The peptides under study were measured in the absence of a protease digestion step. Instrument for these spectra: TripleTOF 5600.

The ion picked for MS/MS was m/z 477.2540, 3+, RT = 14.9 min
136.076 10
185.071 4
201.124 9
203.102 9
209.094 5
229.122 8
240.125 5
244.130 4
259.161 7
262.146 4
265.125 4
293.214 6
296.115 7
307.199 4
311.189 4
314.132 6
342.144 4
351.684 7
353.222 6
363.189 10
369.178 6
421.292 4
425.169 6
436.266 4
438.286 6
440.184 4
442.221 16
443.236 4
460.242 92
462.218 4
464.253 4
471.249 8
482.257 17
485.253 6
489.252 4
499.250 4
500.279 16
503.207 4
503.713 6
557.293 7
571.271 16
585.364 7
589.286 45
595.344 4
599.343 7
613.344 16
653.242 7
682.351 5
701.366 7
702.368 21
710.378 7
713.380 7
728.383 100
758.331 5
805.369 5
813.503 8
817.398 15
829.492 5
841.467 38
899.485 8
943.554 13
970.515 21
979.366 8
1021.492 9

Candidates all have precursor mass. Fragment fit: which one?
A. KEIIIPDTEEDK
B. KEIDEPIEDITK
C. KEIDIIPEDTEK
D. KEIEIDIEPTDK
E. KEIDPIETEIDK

Answer D: KEIEIDIEPTDK. Matched b and y ions: 1 for A, 0 for B, 1 for C, 11 for D and 1 for E.

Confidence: confident
Explained peaks: 201.124 -> internal ID-CO | 229.122 -> internal ID | 244.130 -> y2-H2O | 262.146 -> y2 | 314.132 -> internal PTD | 351.684 -> y6++ | 353.222 -> b3-H2O | 363.189 -> y3 | 460.242 -> y4 | 471.249 -> prec-H2O+++ | 482.257 -> b4-H2O | 500.279 -> b4 | 571.271 -> y5-H2O | 589.286 -> y5 | 595.344 -> b5-H2O | 702.368 -> y6 | 710.378 -> b6-H2O | 728.383 -> b6 | 817.398 -> y7 | 841.467 -> b7 | 970.515 -> b8